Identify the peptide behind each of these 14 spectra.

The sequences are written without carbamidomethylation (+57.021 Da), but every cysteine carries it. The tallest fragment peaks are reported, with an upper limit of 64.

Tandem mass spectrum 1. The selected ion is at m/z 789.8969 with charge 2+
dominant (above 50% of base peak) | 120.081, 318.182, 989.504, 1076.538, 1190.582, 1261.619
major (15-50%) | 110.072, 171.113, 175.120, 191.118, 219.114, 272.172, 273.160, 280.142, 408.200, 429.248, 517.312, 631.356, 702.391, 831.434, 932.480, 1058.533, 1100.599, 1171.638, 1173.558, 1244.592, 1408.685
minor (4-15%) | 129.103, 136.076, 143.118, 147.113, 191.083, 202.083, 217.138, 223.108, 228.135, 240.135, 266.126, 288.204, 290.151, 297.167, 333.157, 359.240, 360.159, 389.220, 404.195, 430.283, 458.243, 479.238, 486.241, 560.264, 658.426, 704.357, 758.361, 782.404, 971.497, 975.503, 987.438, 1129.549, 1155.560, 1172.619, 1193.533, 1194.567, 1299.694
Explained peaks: y1+ at 175.120 | y2+ at 288.204 | y3+ at 359.240 | y4+ at 430.283 | y5+ at 517.312 | y6+ at 631.356 | y7+ at 702.391 | y8+ at 831.434 | y9+ at 932.480 | y10+ at 989.504 | y11+ at 1076.538 | y12+ at 1190.582 | y13+ at 1261.619 | y14+ at 1408.685 | b2+ at 171.113 | b3+ at 318.182 | b4+ at 389.220 | y10-H2O+ at 971.497 | y11-H2O+ at 1058.533 | y12-NH3+ at 1173.558 | y13-NH3+ at 1244.592 | b5-NH3+ at 486.241 | a2+ at 143.118 | internal-AF-CO at 191.118 | internal-NS at 202.083 | internal-AF at 219.114 | internal-AFA at 290.151 | internal-FAN at 333.157 | internal-AFAN at 404.195 | immonium F at 120.081
Sequences that fit:
* VAFANSGTEANSAAIR - very strong
PTMs: none
Bonds covered: 14 of 15

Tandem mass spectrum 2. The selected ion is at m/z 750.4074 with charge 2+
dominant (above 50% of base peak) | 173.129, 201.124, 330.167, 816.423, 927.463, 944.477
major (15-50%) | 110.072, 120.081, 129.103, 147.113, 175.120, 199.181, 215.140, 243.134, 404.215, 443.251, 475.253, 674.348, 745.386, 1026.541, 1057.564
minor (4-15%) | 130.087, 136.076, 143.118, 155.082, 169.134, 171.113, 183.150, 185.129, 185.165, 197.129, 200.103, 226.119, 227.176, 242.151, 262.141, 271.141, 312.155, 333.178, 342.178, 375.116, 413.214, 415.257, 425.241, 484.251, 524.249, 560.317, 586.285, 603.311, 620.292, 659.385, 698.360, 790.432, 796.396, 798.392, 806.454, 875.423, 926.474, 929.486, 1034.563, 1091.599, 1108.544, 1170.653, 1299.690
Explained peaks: y1+ at 147.113 | y2+ at 262.141 | y3+ at 333.178 | y4+ at 404.215 | y5+ at 475.253 | y6+ at 603.311 | y7+ at 674.348 | y8+ at 745.386 | y9+ at 816.423 | y10+ at 944.477 | y11+ at 1057.564 | y12+ at 1170.653 | y13+ at 1299.690 | b2+ at 201.124 | b3+ at 330.167 | b4+ at 443.251 | y1-H2O+ at 129.103 | y1-NH3+ at 130.087 | y6-NH3+ at 586.285 | y10-H2O+ at 926.474 | y10-NH3+ at 927.463 | b3-H2O+ at 312.155 | b4-H2O+ at 425.241 | a2+ at 173.129 | a4+ at 415.257 | internal-LI-CO at 199.181 | internal-QA at 200.103 | internal-IE-CO at 215.140 | internal-LI at 227.176 | internal-IQ at 242.151 | internal-IE at 243.134 | internal-QAA at 271.141 | internal-QAAA at 342.178
Sequences that fit:
* SIELIQAAAQAAADK - very strong
PTMs: none
Bonds covered: 13 of 14

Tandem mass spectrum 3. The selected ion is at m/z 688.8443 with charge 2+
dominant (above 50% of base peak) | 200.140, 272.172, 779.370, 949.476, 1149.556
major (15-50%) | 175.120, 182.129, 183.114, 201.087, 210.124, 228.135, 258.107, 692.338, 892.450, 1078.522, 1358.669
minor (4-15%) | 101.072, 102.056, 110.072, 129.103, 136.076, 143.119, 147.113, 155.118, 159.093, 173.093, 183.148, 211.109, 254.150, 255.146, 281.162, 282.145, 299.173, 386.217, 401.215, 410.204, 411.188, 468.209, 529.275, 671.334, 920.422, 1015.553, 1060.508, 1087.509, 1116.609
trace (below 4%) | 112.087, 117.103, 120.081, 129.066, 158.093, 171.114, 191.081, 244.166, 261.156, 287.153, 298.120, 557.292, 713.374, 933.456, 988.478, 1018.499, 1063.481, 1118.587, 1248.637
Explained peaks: y1+ at 175.120 | y2+ at 272.172 | y3+ at 401.215 | y4+ at 529.275 | y5+ at 692.338 | y6+ at 779.370 | y7+ at 892.450 | y8+ at 949.476 | y9+ at 1078.522 | y10+ at 1149.556 | y11+ at 1248.637 | b2+ at 228.135 | b3+ at 299.173 | y1-NH3+ at 158.093 | y2-NH3+ at 255.146 | y9-H2O+ at 1060.508 | b2-H2O+ at 210.124 | b2-NH3+ at 211.109 | b3-H2O+ at 281.162 | b3-NH3+ at 282.145 | b4-H2O+ at 410.204 | b4-NH3+ at 411.188 | b5-NH3+ at 468.209 | b10-H2O+ at 1087.509 | a1+ at 101.072 | a2+ at 200.140 | internal-VA-CO at 143.119 | internal-VA at 171.114 | internal-AE-CO at 173.093 | internal-AE at 201.087 | internal-QE at 258.107 | immonium E at 102.056 | immonium R-NH3 at 112.087 | immonium Y at 136.076
Sequences that fit:
* QVAEGLSYQEPR - very strong
PTMs: none
Bonds covered: 11 of 11

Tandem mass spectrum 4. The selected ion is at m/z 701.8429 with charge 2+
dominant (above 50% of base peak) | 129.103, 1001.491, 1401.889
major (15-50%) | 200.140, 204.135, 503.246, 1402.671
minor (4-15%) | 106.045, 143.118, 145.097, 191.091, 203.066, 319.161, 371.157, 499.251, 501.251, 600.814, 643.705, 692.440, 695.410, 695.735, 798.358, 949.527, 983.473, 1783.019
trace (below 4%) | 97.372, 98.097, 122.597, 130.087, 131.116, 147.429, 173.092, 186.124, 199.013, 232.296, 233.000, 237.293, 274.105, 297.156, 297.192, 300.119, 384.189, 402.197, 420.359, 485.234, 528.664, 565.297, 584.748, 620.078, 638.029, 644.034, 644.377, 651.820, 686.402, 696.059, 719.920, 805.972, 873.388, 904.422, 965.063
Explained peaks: y2+ at 204.135 | y3+ at 319.161 | y5+ at 503.246 | y10+ at 1001.491 | y10++ at 501.251 | y11++ at 565.297 | y12++ at 600.814 | b2+ at 203.066 | b3+ at 274.105 | b4+ at 402.197 | b5+ at 499.251 | y1-H2O+ at 129.103 | y1-NH3+ at 130.087 | y2-H2O+ at 186.124 | y5-H2O+ at 485.234 | y10-H2O+ at 983.473 | b4-H2O+ at 384.189 | internal-AKP at 297.192 | internal-PSD at 300.119 | internal-PSDA at 371.157
Sequences that fit:
* SDAKPSDAKPSDGK - very strong
PTMs: none
Bonds covered: 7 of 13

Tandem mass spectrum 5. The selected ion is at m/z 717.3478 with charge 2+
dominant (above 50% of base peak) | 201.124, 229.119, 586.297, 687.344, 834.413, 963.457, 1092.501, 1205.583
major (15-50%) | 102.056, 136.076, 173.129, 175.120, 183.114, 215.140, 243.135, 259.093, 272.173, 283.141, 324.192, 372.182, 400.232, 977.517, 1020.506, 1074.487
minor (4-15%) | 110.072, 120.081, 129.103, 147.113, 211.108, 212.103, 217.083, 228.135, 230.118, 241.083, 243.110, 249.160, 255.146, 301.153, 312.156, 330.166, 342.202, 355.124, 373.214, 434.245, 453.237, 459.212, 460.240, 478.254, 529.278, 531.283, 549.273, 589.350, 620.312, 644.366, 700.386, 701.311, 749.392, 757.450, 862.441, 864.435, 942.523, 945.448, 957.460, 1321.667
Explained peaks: y1+ at 175.120 | y2+ at 272.173 | y3+ at 400.232 | y4+ at 529.278 | y5+ at 586.297 | y6+ at 687.344 | y7+ at 834.413 | y8+ at 963.457 | y9+ at 1092.501 | y10+ at 1205.583 | b2+ at 229.119 | b3+ at 342.202 | y2-NH3+ at 255.146 | y8-H2O+ at 945.448 | y9-H2O+ at 1074.487 | b2-H2O+ at 211.108 | b3-H2O+ at 324.192 | b4-H2O+ at 453.237 | a1+ at 102.056 | a2+ at 201.124 | internal-LE-CO at 215.140 | internal-EE-H2O at 241.083 | internal-LE at 243.135 | internal-EE at 259.093 | immonium F at 120.081
Sequences that fit:
* EVLEEFTGEQPR - very strong
PTMs: none
Bonds covered: 10 of 11

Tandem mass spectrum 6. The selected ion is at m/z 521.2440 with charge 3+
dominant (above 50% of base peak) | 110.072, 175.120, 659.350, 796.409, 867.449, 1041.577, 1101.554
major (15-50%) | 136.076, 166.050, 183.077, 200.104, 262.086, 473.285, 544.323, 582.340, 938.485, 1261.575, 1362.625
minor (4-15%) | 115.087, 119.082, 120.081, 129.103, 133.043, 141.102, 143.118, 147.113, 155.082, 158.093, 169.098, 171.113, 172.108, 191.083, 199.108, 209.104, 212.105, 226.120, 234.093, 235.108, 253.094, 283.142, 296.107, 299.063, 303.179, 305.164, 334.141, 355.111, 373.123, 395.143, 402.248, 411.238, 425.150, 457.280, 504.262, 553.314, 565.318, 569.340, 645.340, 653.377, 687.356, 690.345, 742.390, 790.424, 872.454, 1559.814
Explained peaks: y1+ at 175.120 | y4+ at 402.248 | y5+ at 473.285 | y6+ at 544.323 | y7+ at 659.350 | y8+ at 796.409 | y9+ at 867.449 | y10+ at 938.485 | y11+ at 1101.554 | y12+ at 1261.575 | y13+ at 1362.625 | b2+ at 200.104 | y1-NH3+ at 158.093 | b2-NH3+ at 183.077 | b3-H2O+ at 283.142 | a2+ at 172.108 | internal-AV-CO at 143.118 | internal-AV at 171.113 | internal-AH at 209.104 | internal-TC-CO at 234.093 | internal-YA at 235.108 | internal-HD at 253.094 | internal-TC at 262.086 | internal-CYA at 395.143 | internal-TCY at 425.150 | immonium H at 110.072 | immonium C(cam) at 133.043 | immonium Y at 136.076
Sequences that fit:
* AQTCYAAHDAAGAVR - very strong
PTMs: only the fixed ones
Bonds covered: 11 of 14

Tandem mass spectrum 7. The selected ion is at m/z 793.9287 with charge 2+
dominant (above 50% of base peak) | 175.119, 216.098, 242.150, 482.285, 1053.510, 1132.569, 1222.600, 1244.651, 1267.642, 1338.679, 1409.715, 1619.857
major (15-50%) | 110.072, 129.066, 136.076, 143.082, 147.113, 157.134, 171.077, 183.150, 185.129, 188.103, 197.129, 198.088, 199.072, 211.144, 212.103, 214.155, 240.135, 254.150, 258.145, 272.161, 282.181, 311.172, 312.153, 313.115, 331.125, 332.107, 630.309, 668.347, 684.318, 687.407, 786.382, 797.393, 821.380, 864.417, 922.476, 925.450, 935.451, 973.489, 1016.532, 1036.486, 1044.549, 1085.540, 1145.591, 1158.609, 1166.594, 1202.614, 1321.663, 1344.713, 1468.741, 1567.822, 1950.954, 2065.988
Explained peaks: y1+ at 147.113 | y8+ at 864.417 | y9+ at 935.451 | y11+ at 1145.591 | y12+ at 1202.614 | b2+ at 185.129 | b3+ at 272.161 | b3-H2O+ at 254.150 | a2+ at 157.134
Sequences that fit:
* LASLGPLAEEAGMTVK - strong
PTMs: none
Bonds covered: 7 of 15

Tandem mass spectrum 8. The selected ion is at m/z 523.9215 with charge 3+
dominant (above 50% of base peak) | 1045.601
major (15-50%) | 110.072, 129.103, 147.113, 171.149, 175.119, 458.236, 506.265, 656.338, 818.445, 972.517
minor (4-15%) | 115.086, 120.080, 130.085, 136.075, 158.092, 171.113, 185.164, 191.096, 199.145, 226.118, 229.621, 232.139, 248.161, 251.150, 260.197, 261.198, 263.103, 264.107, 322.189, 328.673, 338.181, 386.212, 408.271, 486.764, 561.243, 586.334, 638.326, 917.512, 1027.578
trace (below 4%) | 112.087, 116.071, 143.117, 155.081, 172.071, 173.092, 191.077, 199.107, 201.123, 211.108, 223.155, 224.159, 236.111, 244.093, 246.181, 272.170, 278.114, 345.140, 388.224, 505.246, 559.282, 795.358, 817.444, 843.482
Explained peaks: y1+ at 175.119 | y2+ at 232.139 | y4+ at 458.236 | y4++ at 229.621 | y5+ at 559.282 | y6+ at 656.338 | y6++ at 328.673 | b2+ at 199.145 | y1-NH3+ at 158.092 | y6-H2O+ at 638.326 | a2+ at 171.149 | internal-AGD at 244.093 | internal-TAGD at 345.140 | immonium R-NH3 at 112.087
Sequences that fit:
* VVATAGDEGNPTPEGR - strong
PTMs: none
Bonds covered: 6 of 15

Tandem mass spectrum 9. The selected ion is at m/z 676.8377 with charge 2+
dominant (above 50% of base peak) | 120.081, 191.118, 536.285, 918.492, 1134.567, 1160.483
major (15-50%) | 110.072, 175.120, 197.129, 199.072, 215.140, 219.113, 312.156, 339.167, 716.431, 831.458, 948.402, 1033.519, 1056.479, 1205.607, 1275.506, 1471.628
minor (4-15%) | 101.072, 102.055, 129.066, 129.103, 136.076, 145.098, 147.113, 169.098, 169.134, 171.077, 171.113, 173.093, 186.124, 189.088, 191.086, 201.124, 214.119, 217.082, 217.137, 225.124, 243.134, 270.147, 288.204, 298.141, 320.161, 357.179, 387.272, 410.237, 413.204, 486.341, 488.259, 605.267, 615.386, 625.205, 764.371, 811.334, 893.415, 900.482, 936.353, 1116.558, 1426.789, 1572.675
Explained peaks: y1+ at 175.120 | y2+ at 288.204 | y3+ at 387.272 | y4+ at 486.341 | y5+ at 615.386 | y6+ at 716.431 | y7+ at 831.458 | y8+ at 918.492 | y9+ at 1033.519 | y10+ at 1134.567 | y11+ at 1205.607 | b2+ at 219.113 | b3+ at 320.161 | y8-H2O+ at 900.482 | y10-H2O+ at 1116.558 | b9-H2O+ at 948.402 | a2+ at 191.118 | internal-AT-CO at 145.098 | internal-AT at 173.093 | internal-TD-CO at 189.088 | internal-TD-H2O at 199.072 | internal-TD at 217.082 | immonium E at 102.055 | immonium F at 120.081
Sequences that fit:
* FATDSDTEVVLR - very strong
PTMs: none
Bonds covered: 11 of 11

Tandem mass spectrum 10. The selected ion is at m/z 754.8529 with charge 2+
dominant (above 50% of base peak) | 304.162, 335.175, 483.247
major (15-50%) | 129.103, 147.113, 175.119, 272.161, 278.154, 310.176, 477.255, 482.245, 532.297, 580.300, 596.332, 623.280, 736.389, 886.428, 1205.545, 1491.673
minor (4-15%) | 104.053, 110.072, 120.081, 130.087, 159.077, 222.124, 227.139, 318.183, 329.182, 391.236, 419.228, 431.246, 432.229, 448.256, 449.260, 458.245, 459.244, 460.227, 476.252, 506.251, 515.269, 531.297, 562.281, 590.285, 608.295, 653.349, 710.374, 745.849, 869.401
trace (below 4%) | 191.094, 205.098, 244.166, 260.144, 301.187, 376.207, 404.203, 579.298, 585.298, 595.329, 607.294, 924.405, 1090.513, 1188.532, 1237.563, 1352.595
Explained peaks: y1+ at 175.119 | y2+ at 304.162 | y5+ at 623.280 | y8+ at 924.405 | y11+ at 1237.563 | y12+ at 1352.595 | b5+ at 585.298 | b8+ at 886.428 | b10+ at 1090.513 | b11+ at 1205.545 | b8-NH3+ at 869.401 | p-H2O++ at 745.849 | immonium F at 120.081
Sequences that fit:
* RDALESVDGFDER - very strong
PTMs: none
Bonds covered: 7 of 12

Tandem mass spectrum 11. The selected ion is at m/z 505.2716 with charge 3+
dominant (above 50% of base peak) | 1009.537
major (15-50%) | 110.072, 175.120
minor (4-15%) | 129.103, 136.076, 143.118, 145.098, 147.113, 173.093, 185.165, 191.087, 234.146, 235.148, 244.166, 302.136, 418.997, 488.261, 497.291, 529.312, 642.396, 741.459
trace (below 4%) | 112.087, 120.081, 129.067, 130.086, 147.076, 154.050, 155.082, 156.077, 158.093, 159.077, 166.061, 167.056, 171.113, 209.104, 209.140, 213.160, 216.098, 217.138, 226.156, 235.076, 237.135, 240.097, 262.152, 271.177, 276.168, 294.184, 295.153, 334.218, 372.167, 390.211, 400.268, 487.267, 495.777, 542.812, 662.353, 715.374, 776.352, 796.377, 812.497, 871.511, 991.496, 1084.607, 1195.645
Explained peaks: y1+ at 147.113 | y2+ at 244.166 | y3+ at 400.268 | y4+ at 529.312 | y5+ at 642.396 | y6+ at 741.459 | y7+ at 812.497 | y11+ at 1084.607 | y11++ at 542.812 | b2+ at 173.093 | b3+ at 302.136 | y1-H2O+ at 129.103 | y1-NH3+ at 130.086 | y2-H2O+ at 226.156 | y12-NH3+ at 1195.645 | y13-H2O++ at 662.353 | b2-H2O+ at 155.082 | a2+ at 145.098 | internal-GGT at 216.098 | immonium R-NH3 at 112.087
Sequences that fit:
* TAEQGGGTAVLERPK - very strong
PTMs: none
Bonds covered: 10 of 14

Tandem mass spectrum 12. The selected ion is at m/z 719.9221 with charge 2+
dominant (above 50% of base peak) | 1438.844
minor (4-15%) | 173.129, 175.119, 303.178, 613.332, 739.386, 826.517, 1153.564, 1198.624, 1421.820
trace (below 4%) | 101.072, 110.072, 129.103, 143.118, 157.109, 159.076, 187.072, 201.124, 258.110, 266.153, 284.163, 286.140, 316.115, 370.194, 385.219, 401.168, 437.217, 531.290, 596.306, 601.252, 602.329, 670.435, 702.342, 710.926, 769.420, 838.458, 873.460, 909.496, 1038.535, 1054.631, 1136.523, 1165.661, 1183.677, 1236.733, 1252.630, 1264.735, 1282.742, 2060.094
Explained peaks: y1+ at 175.119 | y6+ at 670.435 | y8+ at 826.517 | y10+ at 1054.631 | y11+ at 1183.677 | y12+ at 1282.742 | b3+ at 385.219 | b5+ at 613.332 | b7+ at 769.420 | b11+ at 1165.661 | b12+ at 1264.735 | y1-H2O+ at 157.109 | b5-NH3+ at 596.306 | a12+ at 1236.733 | p-H2O++ at 710.926 | p+ at 1438.844
Sequences that fit:
* RVEIDGVPVSLVR - very strong
PTMs: none
Bonds covered: 7 of 12

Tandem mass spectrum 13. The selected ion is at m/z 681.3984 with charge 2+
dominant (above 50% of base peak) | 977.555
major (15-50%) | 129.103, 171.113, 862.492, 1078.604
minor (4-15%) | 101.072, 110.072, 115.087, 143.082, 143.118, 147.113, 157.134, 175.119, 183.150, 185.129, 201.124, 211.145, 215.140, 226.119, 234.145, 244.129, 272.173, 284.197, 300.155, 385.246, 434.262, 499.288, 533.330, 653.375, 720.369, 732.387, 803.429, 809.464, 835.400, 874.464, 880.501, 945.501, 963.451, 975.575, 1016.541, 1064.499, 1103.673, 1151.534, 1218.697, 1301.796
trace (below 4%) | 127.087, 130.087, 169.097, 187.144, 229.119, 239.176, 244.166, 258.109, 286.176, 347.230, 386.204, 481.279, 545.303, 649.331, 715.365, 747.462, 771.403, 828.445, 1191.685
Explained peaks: y1+ at 175.119 | y5+ at 653.375 | y7+ at 809.464 | y8+ at 880.501 | y9+ at 977.555 | y10+ at 1078.604 | y11+ at 1191.685 | b2+ at 171.113 | b3+ at 284.197 | b4+ at 385.246 | y4-NH3+ at 499.288 | y8-H2O+ at 862.492 | a2+ at 143.118 | internal-AI-CO at 157.134 | internal-PA at 169.097 | internal-AI at 185.129 | internal-IT-CO at 187.144 | internal-IT at 215.140 | internal-PAG at 226.119 | internal-AIT at 286.176 | immonium H at 110.072
Sequences that fit:
* VAITPAGVHELVR - very strong
PTMs: none
Bonds covered: 7 of 12

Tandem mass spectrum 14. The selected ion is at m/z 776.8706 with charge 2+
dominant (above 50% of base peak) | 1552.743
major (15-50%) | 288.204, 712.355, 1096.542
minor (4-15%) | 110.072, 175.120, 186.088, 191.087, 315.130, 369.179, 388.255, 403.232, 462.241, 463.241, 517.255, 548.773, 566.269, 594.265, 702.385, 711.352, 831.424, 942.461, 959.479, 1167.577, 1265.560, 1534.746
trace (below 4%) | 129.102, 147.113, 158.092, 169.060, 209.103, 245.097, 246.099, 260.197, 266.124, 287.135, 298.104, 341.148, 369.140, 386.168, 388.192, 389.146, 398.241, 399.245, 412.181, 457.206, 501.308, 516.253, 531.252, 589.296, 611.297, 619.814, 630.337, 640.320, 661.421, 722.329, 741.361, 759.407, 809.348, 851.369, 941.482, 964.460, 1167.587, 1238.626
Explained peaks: y1+ at 175.120 | y2+ at 288.204 | y3+ at 403.232 | y5+ at 589.296 | y6+ at 702.385 | y7+ at 831.424 | y8+ at 959.479 | y9+ at 1096.542 | y9++ at 548.773 | y10+ at 1167.577 | y11+ at 1238.626 | y11++ at 619.814 | y13++ at 741.361 | b2+ at 186.088 | b3+ at 315.130 | b4+ at 386.168 | b5+ at 457.206 | b6+ at 594.265 | b7+ at 722.329 | b8+ at 851.369 | b9+ at 964.460 | b12+ at 1265.560 | y8-H2O+ at 941.482 | y8-NH3+ at 942.461 | y11-NH3++ at 611.297 | b2-NH3+ at 169.060 | b3-NH3+ at 298.104 | b4-NH3+ at 369.140 | a2+ at 158.092 | a3+ at 287.135 | a6+ at 566.269 | p+ at 1552.743 | internal-AH at 209.103 | internal-HQ at 266.124 | immonium H at 110.072
Sequences that fit:
* ANEAAHQELADDLR - very strong
PTMs: none
Bonds covered: 12 of 13

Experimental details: The sample is from Streptomyces rimosus subsp. rimosus. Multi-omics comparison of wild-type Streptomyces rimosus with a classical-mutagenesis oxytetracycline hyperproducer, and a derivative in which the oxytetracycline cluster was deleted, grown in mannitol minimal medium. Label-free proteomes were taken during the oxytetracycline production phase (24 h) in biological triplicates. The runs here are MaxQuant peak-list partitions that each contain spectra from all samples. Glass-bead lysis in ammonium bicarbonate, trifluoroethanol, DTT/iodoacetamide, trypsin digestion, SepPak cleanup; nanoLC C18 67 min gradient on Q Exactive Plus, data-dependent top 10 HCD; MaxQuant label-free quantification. Enzyme: trypsin. The software merged each recognised isotope cluster into one peak at charge 1.